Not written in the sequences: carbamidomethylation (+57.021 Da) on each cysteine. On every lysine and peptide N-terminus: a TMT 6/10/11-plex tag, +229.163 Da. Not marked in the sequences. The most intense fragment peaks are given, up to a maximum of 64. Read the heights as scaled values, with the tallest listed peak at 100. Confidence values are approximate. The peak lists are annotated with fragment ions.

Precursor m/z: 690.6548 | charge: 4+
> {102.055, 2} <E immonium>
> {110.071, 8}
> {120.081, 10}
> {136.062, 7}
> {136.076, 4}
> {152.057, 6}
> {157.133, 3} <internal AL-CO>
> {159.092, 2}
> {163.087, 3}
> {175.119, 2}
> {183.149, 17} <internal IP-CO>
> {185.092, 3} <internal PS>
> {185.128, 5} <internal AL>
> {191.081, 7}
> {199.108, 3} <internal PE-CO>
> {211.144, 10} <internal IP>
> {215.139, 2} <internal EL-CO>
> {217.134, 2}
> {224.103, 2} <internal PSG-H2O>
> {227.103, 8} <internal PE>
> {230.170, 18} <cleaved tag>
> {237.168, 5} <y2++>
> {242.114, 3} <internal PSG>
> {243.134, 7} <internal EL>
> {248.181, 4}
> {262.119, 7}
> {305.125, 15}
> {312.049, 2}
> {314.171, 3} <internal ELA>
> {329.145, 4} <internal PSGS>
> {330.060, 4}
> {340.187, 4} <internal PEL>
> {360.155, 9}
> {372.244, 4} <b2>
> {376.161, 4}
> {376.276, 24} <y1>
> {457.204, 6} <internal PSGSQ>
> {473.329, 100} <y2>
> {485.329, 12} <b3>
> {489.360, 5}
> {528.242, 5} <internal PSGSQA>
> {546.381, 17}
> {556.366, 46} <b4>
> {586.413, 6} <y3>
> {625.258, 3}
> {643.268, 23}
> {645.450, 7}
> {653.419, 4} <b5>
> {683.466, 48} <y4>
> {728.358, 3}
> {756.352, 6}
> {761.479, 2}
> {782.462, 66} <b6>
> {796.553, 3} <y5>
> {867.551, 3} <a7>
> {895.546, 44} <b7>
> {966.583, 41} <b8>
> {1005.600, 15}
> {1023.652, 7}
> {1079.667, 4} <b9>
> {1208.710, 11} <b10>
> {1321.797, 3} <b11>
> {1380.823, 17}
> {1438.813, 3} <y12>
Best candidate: AALAPELALEIPSGSQADIPLPK
P(correct): 99%
Competing matches: none
Mods: only the fixed ones | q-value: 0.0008 | Precursor neutral mass: 2758.590 Da | Order not fixed by the main ion series: A1-A2, P12-D18

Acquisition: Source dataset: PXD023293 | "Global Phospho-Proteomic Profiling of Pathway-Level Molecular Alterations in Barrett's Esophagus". The analysed material came from Homo sapiens. Sample details: material: esophageal biopsy; multiplexed: Barrett's esophagus, paired adjacent normal and non-Barrett's control biopsies. Peptides were produced with trypsin as the protease. Instrument = Q Exactive HF-X. Fragments with a clear isotope pattern were recalculated as singly charged ions.